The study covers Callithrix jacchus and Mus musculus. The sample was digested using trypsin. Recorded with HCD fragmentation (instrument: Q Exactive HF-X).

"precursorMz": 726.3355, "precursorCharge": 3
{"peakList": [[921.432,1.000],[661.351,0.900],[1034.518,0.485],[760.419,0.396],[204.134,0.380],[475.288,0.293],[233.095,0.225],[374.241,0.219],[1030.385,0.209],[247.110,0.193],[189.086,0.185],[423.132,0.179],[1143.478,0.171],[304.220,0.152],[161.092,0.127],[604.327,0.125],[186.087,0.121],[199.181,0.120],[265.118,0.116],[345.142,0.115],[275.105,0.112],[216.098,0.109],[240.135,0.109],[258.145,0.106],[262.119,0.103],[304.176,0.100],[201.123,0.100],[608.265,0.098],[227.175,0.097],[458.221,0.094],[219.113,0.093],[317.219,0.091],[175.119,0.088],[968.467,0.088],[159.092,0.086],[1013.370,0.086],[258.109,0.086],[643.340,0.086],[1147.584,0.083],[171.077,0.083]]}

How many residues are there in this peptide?
20 residues in total.

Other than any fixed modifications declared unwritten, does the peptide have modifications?
Yes, the peptide bears carboxymethylation on C7 and carboxymethylation on C12.

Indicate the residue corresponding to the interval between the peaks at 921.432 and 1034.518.
Taking the difference yields 113.086, in agreement with leucine or isoleucine (L/I), residue mass 113.084.

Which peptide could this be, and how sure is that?
STSQGFC[+58.0055]FNILC[+58.0055]VGETGIGK
Confidence in the match: 99%
Also possible: nothing close

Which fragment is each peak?
y9 921.43
y7 661.35
y10 1034.52
y8 760.42
y2 204.13
y5 475.29
y4 374.24
b9 1030.39
internal LC[+58.0055]-CO 247.11
b2 189.09
internal C[+58.0055]FN 423.13
b10 1143.48
a2 161.09
y6 604.33
internal QG 186.09
internal IL-CO 199.18
internal GETG 345.14
internal LC[+58.0055] 275.11
internal SQ 216.10
internal FN 262.12
b6 608.27
internal IL 227.18
y3 317.22
b9-NH3 1013.37
b3-H2O 258.11
y7-H2O 643.34
y11 1147.58
b2-H2O 171.08

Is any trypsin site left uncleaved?
No missed sites.

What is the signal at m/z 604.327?
The peak at m/z 604.327 is y6: the last 6 residues (ETGIGK), charge 1+.

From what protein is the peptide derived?
Septin-11 (Septin11, Q8C1B7, Mus musculus), residues 35 to 54; it is shared, with other genes numbering 2.

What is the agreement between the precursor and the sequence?
The m/z should be 726.3345 in theory, so the error is +1.4 ppm.